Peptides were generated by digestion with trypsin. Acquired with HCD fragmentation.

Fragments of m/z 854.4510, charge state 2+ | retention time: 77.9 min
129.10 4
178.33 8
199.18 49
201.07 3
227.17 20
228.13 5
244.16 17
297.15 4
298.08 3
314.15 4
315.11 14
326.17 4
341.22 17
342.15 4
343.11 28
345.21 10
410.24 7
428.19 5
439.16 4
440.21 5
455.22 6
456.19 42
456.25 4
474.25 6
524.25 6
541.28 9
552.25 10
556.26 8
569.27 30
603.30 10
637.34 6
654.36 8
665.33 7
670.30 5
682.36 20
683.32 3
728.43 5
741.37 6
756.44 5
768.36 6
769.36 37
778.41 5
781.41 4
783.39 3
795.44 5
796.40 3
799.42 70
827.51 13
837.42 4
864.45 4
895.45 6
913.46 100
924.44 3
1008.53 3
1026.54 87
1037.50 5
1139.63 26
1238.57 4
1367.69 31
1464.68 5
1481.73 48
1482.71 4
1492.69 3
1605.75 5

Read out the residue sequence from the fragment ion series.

Precursor record: m/z 854.4510 | charge 2+ | neutral mass 1706.887 Da.

We read the y series from the C-terminus, starting from water plus a proton (19.018):
y2 244.16: +225.14 = a gap, perhaps K + P
y3 345.21: +101.05 = T
y4 474.25: +129.04 = E
y5 603.30: +129.05 = E
y7 799.42: +196.12 = a gap, perhaps P + V
y8 913.46: +114.04 = N
y9 1026.54: +113.08 = L/I
y10 1139.63: +113.09 = L/I
y11 1367.69: +228.06 = C(+125.05)
y12 1481.73: +114.04 = N
Final y -> MH+: 226.16 = possibly L/I + L/I

In the b series, reading runs from the N-terminus and begins at a proton (1.007):
b2 227.17: +226.16 = possibly L/I + L/I
b3 341.22: +114.05 = N
b4 569.27: +228.05 = C(+125.05)
b5 682.36: +113.09 = L/I
b6 795.44: +113.08 = L/I

Result: (226.16 Da)NC[+125.0477]LLN(196.12 Da)EET(225.14 Da), incomplete where a mass is shown. I and L are not distinguished.

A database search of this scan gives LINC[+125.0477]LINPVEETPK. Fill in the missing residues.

LI weighs 226.168, for the gap of 226.16.
PV weighs 196.121, for the gap of 196.12.
PK weighs 225.148, for the gap of 225.14.
The whole peptide comes to 1706.891 Da, against 1706.887 measured.

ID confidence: 0.99
Identified fragments:
y2+: 244.16
y3+: 345.21
y4+: 474.25
y5+: 603.30
y7+: 799.42
y8+: 913.46
y9+: 1026.54
y10+: 1139.63
y11+: 1367.69
y12+: 1481.73
y12++: 741.37
b2+: 227.17
b3+: 341.22
b4+: 569.27
b5+: 682.36
b6+: 795.44
y1-H2O+: 129.10
y7-H2O+: 781.41
y8-H2O+: 895.45
y9-H2O+: 1008.53
b4-NH3+: 552.25
b5-NH3+: 665.33
a2+: 199.18
a4+: 541.28
a5+: 654.36
IN internal: 228.13
C[+125.0477]L-CO internal: 314.15
NC[+125.0477]-CO internal: 315.11
PVE internal: 326.17
C[+125.0477]L internal: 342.15
NC[+125.0477] internal: 343.11
NPVE internal: 440.21
INC[+125.0477] internal: 456.19
PVEET internal: 556.26